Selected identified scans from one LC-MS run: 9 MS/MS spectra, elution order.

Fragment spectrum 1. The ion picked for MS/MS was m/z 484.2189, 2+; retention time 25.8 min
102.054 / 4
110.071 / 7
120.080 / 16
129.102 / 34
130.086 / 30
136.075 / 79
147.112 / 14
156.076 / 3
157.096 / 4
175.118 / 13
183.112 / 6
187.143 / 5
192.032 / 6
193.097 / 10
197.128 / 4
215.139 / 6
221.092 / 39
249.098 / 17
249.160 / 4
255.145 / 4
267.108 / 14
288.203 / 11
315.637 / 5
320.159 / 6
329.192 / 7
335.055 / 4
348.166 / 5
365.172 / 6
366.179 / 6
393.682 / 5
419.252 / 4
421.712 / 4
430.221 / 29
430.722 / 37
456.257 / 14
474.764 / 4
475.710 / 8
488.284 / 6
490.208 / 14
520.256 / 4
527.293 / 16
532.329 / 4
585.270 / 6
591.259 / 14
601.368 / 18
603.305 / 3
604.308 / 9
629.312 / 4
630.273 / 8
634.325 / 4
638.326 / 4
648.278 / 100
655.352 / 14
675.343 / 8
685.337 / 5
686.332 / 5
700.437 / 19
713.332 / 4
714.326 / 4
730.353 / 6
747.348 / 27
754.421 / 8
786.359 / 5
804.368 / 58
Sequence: YGVGTC[+58.0055]GPR [probable]
Interpreted peaks:
m/z 129.10: GV-CO internal
m/z 136.08: Imm-Y
m/z 157.10: GV internal
m/z 175.12: y1
m/z 193.10: a2
m/z 221.09: b2
m/z 255.15: y2-NH3
m/z 315.64: y6-H2O²⁺
m/z 320.16: b3
m/z 329.19: y3
m/z 365.17: y7-H2O²⁺
m/z 393.68: y8-H2O²⁺
m/z 475.71: precursor-NH3²⁺
m/z 490.21: y4
m/z 591.26: y5
m/z 630.27: y6-H2O
m/z 648.28: y6
m/z 747.35: y7
m/z 786.36: y8-H2O
m/z 804.37: y8

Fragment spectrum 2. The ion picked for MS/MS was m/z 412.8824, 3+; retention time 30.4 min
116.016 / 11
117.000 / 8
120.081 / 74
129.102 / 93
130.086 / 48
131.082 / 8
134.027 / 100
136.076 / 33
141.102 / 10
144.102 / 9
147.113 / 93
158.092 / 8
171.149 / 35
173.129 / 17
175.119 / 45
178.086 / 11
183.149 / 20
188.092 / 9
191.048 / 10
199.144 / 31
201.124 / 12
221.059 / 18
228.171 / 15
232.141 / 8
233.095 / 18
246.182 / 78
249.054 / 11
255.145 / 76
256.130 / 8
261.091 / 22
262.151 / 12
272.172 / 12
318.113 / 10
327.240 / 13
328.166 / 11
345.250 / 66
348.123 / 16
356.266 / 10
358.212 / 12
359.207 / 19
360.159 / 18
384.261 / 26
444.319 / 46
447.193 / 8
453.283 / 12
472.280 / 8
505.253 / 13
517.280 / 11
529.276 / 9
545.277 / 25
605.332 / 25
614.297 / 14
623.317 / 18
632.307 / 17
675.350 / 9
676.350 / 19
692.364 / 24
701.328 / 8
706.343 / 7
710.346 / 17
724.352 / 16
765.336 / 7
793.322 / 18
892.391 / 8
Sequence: KVVGC[+58.0055]SC[+58.0055]VVVK [probable]
Interpreted peaks:
m/z 129.10: y1-H2O
m/z 130.09: y1-NH3
m/z 147.11: y1
m/z 173.13: y3²⁺
m/z 228.17: b2
m/z 246.18: y2
m/z 318.11: VGC[+58.0055] internal
m/z 327.24: b3
m/z 345.25: y3
m/z 348.12: SC[+58.0055]V internal
m/z 356.27: a4
m/z 360.16: C[+58.0055]VV internal
m/z 384.26: b4
m/z 444.32: y4
m/z 447.19: y8-NH3²⁺
m/z 517.28: a5
m/z 545.28: b5
m/z 605.33: y5
m/z 614.30: b6-H2O
m/z 632.31: b6
m/z 692.36: y6
m/z 765.34: a7
m/z 793.32: b7
m/z 892.39: b8

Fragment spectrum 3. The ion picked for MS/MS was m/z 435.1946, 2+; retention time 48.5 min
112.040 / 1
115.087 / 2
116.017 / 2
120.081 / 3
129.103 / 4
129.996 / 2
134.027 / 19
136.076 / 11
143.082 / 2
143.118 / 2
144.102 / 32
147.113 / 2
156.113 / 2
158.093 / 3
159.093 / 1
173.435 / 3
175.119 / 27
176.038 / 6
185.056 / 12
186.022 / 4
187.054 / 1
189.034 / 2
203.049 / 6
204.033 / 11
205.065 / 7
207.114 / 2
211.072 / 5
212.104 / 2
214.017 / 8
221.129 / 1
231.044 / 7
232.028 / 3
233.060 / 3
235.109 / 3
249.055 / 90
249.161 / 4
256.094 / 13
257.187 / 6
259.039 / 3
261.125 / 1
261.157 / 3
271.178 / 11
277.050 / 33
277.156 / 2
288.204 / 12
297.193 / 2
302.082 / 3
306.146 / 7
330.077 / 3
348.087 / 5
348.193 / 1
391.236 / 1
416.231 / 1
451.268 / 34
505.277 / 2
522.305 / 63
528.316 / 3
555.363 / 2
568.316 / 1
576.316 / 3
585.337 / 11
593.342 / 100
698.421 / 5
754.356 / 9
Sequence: DC[+58.0055]ASFIR [probable]
Interpreted peaks:
m/z 120.08: Imm-F
m/z 158.09: y1-NH3
m/z 175.12: y1
m/z 205.07: C[+58.0055]A-CO internal
m/z 207.11: SF-CO internal
m/z 233.06: C[+58.0055]A internal
m/z 235.11: SF internal
m/z 249.06: a2
m/z 259.04: b2-H2O
m/z 261.16: FI internal
m/z 271.18: y2-NH3
m/z 277.05: b2
m/z 288.20: y2
m/z 306.15: ASF internal
m/z 330.08: b3-H2O
m/z 348.09: b3
m/z 348.19: SFI internal
m/z 505.28: y4-NH3
m/z 522.31: y4
m/z 576.32: y5-NH3
m/z 593.34: y5
m/z 754.36: y6

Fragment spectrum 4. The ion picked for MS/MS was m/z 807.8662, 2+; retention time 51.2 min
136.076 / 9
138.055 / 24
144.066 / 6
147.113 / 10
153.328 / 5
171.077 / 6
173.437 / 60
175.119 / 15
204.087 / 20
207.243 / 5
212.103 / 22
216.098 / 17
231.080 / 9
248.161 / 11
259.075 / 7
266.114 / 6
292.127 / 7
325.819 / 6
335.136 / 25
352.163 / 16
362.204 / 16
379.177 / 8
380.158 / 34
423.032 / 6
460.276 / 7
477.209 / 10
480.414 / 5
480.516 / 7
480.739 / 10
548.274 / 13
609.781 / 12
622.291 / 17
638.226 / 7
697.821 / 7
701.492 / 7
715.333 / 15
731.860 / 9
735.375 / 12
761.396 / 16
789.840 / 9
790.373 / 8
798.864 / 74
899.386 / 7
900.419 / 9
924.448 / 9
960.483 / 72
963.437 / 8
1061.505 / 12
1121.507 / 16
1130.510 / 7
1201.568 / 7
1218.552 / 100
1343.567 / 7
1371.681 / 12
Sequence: QGPNPC[+58.0055]PQLC[+58.0055]VNTK [probable]
Interpreted peaks:
m/z 147.11: y1
m/z 212.10: PN internal
m/z 216.10: NT internal
m/z 231.08: PC[+58.0055]-CO internal
m/z 248.16: y2
m/z 259.08: PC[+58.0055] internal
m/z 266.11: b3-NH3
m/z 362.20: y3
m/z 379.18: b4-H2O
m/z 380.16: b4-NH3
m/z 477.21: b5-NH3
m/z 480.74: y8²⁺
m/z 609.78: y10²⁺
m/z 622.29: y5
m/z 638.23: b6-NH3
m/z 715.33: y12²⁺
m/z 735.38: y6
m/z 798.86: precursor-H2O²⁺
m/z 960.48: y8
m/z 1121.51: y9
m/z 1218.55: y10

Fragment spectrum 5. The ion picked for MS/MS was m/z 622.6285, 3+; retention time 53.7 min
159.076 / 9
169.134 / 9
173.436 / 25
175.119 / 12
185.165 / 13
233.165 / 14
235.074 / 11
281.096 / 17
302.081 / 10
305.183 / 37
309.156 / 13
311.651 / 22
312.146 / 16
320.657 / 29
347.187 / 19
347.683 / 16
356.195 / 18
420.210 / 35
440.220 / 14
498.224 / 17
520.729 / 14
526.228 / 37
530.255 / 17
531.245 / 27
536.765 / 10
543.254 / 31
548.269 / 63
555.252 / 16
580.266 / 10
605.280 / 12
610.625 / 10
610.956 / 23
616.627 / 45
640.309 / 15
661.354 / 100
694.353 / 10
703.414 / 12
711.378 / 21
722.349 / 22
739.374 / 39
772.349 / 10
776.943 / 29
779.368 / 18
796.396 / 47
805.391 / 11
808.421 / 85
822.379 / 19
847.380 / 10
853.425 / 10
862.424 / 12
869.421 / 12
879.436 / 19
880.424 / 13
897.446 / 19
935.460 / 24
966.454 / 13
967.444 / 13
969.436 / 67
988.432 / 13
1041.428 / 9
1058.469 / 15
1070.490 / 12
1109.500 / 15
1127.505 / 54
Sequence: QEREPVGTC[+58.0055]FLQDGTK [probable]
Interpreted peaks:
m/z 159.08: GT internal
m/z 305.18: y3
m/z 311.65: b5-H2O²⁺
m/z 312.15: b5-NH3²⁺
m/z 320.66: b5²⁺
m/z 420.21: y4
m/z 440.22: b8-H2O²⁺
m/z 520.73: b9-H2O²⁺
m/z 526.23: b4-NH3
m/z 530.26: y5-H2O
m/z 531.25: y5-NH3
m/z 543.25: b4
m/z 548.27: y5
m/z 555.25: y10-H2O²⁺
m/z 605.28: y11-NH3²⁺
m/z 616.63: precursor-H2O³⁺
m/z 640.31: b5
m/z 661.35: y6
m/z 711.38: a6
m/z 722.35: b6-NH3
m/z 739.37: b6
m/z 772.35: b13-H2O²⁺
m/z 779.37: b7-NH3
m/z 796.40: b7
m/z 808.42: y7
m/z 879.44: b8-H2O
m/z 880.42: b8-NH3
m/z 897.45: b8
m/z 969.44: y8
m/z 1041.43: b9-NH3
m/z 1058.47: b9
m/z 1070.49: y9
m/z 1109.50: y10-H2O
m/z 1127.51: y10

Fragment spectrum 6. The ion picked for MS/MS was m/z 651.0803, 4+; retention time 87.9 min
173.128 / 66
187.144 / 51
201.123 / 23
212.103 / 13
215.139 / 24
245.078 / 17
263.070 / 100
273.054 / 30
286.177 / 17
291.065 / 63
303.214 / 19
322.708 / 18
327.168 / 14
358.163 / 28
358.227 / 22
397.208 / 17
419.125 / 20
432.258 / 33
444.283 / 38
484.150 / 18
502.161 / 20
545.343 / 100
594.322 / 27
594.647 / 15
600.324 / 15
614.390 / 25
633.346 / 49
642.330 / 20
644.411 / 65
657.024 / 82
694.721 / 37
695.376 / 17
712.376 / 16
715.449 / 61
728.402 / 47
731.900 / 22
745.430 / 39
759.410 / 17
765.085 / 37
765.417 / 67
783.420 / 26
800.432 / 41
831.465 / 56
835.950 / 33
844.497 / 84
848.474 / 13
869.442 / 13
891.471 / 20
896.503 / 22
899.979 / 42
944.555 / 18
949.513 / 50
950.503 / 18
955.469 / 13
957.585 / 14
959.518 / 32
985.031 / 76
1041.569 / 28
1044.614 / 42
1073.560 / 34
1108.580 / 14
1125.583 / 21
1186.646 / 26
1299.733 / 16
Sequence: C[+58.0055]EQTLAVQAHYILNDEAVLERK [probable]
Interpreted peaks:
m/z 187.14: TL-CO internal
m/z 215.14: TL internal
m/z 245.08: DE internal
m/z 263.07: a2
m/z 273.05: b2-H2O
m/z 286.18: TLA internal
m/z 291.07: b2
m/z 303.21: y2
m/z 322.71: y5²⁺
m/z 358.23: y6²⁺
m/z 419.13: b3
m/z 432.26: y3
m/z 502.16: b4-H2O
m/z 545.34: y4
m/z 600.32: y15³⁺
m/z 633.35: y16³⁺
m/z 644.41: y5
m/z 657.02: y17³⁺
m/z 694.72: y18³⁺
m/z 715.45: y6
m/z 728.40: y19³⁺
m/z 731.90: y12²⁺
m/z 800.43: y13²⁺
m/z 835.95: y14²⁺
m/z 844.50: y7
m/z 891.47: y15-NH3²⁺
m/z 899.98: y15²⁺
m/z 949.51: y16²⁺
m/z 959.52: y8
m/z 985.03: y17²⁺
m/z 1041.57: y18²⁺
m/z 1073.56: y9
m/z 1186.65: y10
m/z 1299.73: y11
Probable second peptide in the scan: TGVSIVMGIPTVK, 2+, precursor 651.38. Ions: y4 444.28, y6 614.39, y7 745.43, y9 957.59, y10 1044.61

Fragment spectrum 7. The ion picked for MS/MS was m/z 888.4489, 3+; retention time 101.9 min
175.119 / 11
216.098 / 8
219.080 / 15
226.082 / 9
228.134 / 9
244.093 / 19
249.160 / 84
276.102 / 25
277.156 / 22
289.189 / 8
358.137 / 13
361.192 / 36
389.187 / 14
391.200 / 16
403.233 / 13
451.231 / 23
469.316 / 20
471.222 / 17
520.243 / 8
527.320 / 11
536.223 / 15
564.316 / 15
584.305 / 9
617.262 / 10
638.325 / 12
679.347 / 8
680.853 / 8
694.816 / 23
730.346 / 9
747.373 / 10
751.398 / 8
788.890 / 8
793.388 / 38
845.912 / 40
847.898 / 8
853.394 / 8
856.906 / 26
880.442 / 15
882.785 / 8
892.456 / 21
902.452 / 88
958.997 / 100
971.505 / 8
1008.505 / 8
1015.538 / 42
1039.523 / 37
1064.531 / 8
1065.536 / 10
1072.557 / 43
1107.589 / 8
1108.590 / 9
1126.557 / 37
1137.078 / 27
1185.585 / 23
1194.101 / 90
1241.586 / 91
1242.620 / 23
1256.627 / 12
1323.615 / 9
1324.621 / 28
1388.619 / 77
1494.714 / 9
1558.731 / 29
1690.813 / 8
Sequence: YINENLIINTDELGRDC[+58.0055]LINAAK [probable]
Interpreted peaks:
m/z 216.10: NT internal
m/z 226.08: NE-H2O internal
m/z 228.13: IN internal
m/z 244.09: NE internal
m/z 249.16: a2
m/z 277.16: b2
m/z 289.19: y3
m/z 358.14: NEN internal
m/z 391.20: b3
m/z 403.23: y4
m/z 471.22: INEN internal
m/z 520.24: b4
m/z 617.26: b5-NH3
m/z 680.85: y12²⁺
m/z 730.35: b6-NH3
m/z 747.37: b6
m/z 788.89: y14²⁺
m/z 845.91: y15²⁺
m/z 882.79: precursor-NH3³⁺
m/z 902.45: y16²⁺
m/z 959.00: y17²⁺
m/z 1015.54: y18²⁺
m/z 1072.56: y19²⁺
m/z 1137.08: y20²⁺
m/z 1185.59: y21-NH3²⁺
m/z 1194.10: y21²⁺
m/z 1690.81: y15

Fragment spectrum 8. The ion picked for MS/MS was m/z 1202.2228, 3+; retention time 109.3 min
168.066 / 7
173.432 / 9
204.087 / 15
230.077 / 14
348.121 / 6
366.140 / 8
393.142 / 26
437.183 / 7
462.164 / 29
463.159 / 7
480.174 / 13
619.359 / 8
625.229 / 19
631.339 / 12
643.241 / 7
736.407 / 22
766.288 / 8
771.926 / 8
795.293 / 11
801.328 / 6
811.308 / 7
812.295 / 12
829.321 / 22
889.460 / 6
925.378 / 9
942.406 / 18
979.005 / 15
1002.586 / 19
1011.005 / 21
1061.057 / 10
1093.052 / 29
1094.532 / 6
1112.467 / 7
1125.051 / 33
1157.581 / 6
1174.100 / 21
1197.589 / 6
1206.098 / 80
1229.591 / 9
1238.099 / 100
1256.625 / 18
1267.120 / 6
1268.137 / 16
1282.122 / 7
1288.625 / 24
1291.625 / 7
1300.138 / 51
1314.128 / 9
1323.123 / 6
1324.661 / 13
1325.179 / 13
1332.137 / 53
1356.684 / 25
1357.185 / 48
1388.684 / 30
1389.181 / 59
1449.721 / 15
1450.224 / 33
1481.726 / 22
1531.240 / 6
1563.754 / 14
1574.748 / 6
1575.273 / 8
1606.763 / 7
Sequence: NDYSYWLSTPEPMPM[Oxidation]SM[Oxidation]APISGDNIRPFISR [probable]; or NDYSYWLSTPEPM[Oxidation]PMSM[Oxidation]APISGDNIRPFISR [outside chance]
These differ only in where the modification sits.
Calculated mass: 3603.6473 Da | Precursor mass error: -0.2 ppm | Bonds covered: 15 of 30
Interpreted peaks for the first candidate:
m/z 230.08: b2
m/z 393.14: b3
m/z 437.18: SYW internal
m/z 462.16: b4-H2O
m/z 463.16: b4-H2O M+1
m/z 480.17: b4
m/z 619.36: y5
m/z 625.23: b5-H2O
m/z 631.34: y11²⁺
m/z 643.24: b5
m/z 736.41: y13²⁺
m/z 771.93: y14²⁺
m/z 801.33: a6
m/z 811.31: b6-H2O
m/z 812.30: b6-NH3
m/z 829.32: b6
m/z 925.38: b7-NH3
m/z 942.41: b7
m/z 979.01: y18-CH4SO²⁺
m/z 1002.59: y8
m/z 1011.01: y18²⁺
m/z 1093.05: y20-CH4SO²⁺
m/z 1112.47: b9-H2O
m/z 1125.05: y20²⁺
m/z 1206.10: y22-CH4SO²⁺
m/z 1229.59: y22-NH3²⁺
m/z 1238.10: y22²⁺
m/z 1256.63: y23-CH4SO²⁺
m/z 1288.63: y23²⁺
m/z 1300.14: y24-CH4SO²⁺
m/z 1323.12: y24-H2O²⁺
m/z 1332.14: y24²⁺
m/z 1356.68: y25-CH4SO²⁺
m/z 1357.19: y25-CH4SO²⁺ M+1
m/z 1388.68: y25²⁺
m/z 1389.18: y25²⁺ M+1
m/z 1449.72: y26-CH4SO²⁺
m/z 1450.22: y26-CH4SO²⁺ M+1
m/z 1481.73: y26²⁺
m/z 1606.76: y28²⁺

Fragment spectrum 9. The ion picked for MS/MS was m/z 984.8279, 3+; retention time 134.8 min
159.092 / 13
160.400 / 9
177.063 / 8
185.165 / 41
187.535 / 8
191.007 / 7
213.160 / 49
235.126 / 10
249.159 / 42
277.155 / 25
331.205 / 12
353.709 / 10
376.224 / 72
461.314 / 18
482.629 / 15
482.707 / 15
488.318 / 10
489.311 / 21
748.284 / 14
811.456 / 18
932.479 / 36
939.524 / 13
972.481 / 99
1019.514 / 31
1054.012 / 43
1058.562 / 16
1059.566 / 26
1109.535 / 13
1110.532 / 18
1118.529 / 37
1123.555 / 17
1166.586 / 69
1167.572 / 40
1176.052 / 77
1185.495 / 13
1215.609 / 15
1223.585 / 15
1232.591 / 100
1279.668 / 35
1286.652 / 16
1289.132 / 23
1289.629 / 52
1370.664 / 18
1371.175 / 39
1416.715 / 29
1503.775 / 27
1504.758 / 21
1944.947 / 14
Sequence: LVYILDEYPDEVSHIFSPSC[+58.0055]VLLSR [probable]
Interpreted peaks:
m/z 185.17: a2
m/z 213.16: b2
m/z 249.16: YI-CO internal
m/z 277.16: YI internal
m/z 376.22: b3
m/z 461.31: a4
m/z 488.32: y4
m/z 489.31: b4
m/z 932.48: y8
m/z 972.48: y17²⁺
m/z 1019.51: y9
m/z 1054.01: y18²⁺
m/z 1109.54: y19-H2O²⁺
m/z 1118.53: y19²⁺
m/z 1166.59: y10
m/z 1167.57: y10 M+1
m/z 1176.05: y20²⁺
m/z 1223.59: y21-H2O²⁺
m/z 1232.59: y21²⁺
m/z 1279.67: y11
m/z 1289.13: y22²⁺
m/z 1289.63: b22²⁺
m/z 1370.66: y23²⁺
m/z 1371.18: y23²⁺ M+1
m/z 1416.72: y12
m/z 1503.78: y13
m/z 1504.76: y13 M+1

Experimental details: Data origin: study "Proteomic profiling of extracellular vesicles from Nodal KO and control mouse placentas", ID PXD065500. The sample originates from Mus musculus. Cleaved with trypsin. Mass spectrometer: Orbitrap Fusion.